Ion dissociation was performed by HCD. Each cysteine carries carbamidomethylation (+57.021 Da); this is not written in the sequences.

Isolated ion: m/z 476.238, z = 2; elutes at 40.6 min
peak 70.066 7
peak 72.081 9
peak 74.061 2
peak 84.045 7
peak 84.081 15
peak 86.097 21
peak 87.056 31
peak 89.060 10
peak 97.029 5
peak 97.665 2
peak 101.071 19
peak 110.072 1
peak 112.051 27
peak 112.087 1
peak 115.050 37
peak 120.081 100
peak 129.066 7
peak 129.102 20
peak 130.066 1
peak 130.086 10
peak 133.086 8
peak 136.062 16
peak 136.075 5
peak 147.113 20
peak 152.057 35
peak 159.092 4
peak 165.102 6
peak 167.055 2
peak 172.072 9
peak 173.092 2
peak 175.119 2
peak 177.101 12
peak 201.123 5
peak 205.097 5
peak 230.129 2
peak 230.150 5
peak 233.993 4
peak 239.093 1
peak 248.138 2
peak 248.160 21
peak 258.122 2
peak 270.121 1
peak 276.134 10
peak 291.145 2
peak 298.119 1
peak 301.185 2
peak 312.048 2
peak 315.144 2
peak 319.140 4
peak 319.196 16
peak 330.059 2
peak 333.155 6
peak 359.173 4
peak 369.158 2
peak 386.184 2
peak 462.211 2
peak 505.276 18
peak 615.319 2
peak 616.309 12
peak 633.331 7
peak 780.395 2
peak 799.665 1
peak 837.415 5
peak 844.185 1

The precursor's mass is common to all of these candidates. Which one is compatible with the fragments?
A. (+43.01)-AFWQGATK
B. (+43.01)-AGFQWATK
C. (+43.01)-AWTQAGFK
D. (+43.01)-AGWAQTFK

Candidate B.

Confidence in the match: 99%
Peak assignments:
  120.081 immonium F
  115.050 b1
  87.056 a1
  248.160 y2
  129.102 y1-18
  147.113 y1
  101.071 immonium Q
  505.276 y4
  319.196 y3
  84.081 immonium K-17
  177.101 int GF-28
  616.309 y5-17
  130.086 y1-17
  276.134 int FQ
  172.072 b2
  84.045 immonium Q-17
  633.331 y5
  333.155 int GFQ
  205.097 int GF
  230.150 y2-18
  837.415 y7
  319.140 b3
  159.092 immonium W
  359.173 int WAT
  615.319 y5-18
  780.395 y6
  74.061 immonium T
  386.184 int QWA
  315.144 int QW
  248.138 int FQ-28
  258.122 int WA
  173.092 int AT
  291.145 a3
  301.185 y3-18
  230.129 int WA-28
  462.211 int FQW